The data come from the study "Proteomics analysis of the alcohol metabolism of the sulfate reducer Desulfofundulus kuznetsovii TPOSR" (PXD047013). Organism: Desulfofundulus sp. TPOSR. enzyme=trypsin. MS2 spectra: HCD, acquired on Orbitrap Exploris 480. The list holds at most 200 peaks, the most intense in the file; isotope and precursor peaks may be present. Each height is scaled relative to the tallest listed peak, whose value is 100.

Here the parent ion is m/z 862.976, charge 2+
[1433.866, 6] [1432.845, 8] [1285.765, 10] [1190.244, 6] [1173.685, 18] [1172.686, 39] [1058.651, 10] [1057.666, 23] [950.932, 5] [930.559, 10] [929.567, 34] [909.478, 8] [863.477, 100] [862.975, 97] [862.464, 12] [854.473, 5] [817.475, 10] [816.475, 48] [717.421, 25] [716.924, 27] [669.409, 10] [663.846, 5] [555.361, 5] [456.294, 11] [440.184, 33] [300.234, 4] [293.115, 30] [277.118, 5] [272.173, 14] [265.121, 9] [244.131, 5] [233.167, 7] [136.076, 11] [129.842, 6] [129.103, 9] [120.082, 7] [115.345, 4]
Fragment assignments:
mz,ion
863.477,parent++ isotope
862.975,parent++
816.475,y7
1172.686,y10
929.567,y8
440.184,b3
293.115,b2
716.924,y12++
717.421,y12++ isotope
1057.666,y9
1173.685,y10 isotope
272.173,y2
456.294,y4
136.076,immonium Y
1285.765,y11
817.475,y7 isotope
669.409,y6
265.121,a2
1432.845,y12
909.478,b7
120.082,immonium F
854.473,parent-NH3++
555.361,y5
244.131,int(DK)
277.118,int(EF)
Top hit: YEFIDKLFNVALPR (99%)
PTMs: none; Formula: C83H125N19O21; Monoisotopic mass: 1723.9297 Da; Intensity explained: 88%; From protein: Large ribosomal subunit protein uL5 (rplE, A0A1M6G908); Neutral mass: 1723.937 Da; Termini: one end was not made by the enzyme; Residues whose order the peaks leave open: Y1-E2, A11-L12, P13-R14